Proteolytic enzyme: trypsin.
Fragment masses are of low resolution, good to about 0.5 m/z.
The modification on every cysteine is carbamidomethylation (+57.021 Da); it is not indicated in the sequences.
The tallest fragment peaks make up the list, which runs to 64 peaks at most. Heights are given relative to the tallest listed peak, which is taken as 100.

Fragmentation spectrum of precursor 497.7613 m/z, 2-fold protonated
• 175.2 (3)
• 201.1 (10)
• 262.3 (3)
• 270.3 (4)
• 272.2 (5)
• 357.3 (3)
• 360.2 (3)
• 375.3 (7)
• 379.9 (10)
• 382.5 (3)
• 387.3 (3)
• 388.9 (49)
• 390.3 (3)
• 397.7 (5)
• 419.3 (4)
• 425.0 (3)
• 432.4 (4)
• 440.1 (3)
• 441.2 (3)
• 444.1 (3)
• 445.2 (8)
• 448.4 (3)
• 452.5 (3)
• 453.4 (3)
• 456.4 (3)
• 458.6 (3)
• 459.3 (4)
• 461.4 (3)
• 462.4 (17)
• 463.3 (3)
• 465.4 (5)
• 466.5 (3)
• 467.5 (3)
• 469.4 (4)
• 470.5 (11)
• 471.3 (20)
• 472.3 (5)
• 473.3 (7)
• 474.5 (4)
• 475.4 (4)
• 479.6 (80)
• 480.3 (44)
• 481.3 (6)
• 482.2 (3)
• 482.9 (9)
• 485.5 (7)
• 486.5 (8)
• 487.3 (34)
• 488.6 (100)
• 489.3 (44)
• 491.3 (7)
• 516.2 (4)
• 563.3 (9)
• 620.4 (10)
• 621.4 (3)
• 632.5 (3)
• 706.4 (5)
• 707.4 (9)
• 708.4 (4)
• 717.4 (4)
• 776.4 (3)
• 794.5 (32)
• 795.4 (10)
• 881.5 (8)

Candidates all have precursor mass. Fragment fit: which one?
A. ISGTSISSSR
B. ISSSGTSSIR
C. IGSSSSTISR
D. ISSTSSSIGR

B (ISSSGTSSIR). Matched ions (b and y): 7 for A, 12 for B, 8 for C and 10 for D.

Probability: 0.99
Marked peaks: 175.2 y1 | 201.1 b2 | 388.9 y8-H2O 2+ | 445.2 y4-NH3 | 462.4 y4 | 463.3 y4 M+1 | 488.6 precursor-H2O 2+ | 563.3 y5 | 620.4 y6 or b7 | 707.4 y7 | 708.4 y7 M+1 | 776.4 y8-H2O | 794.5 y8 | 795.4 y8 M+1 | 881.5 y9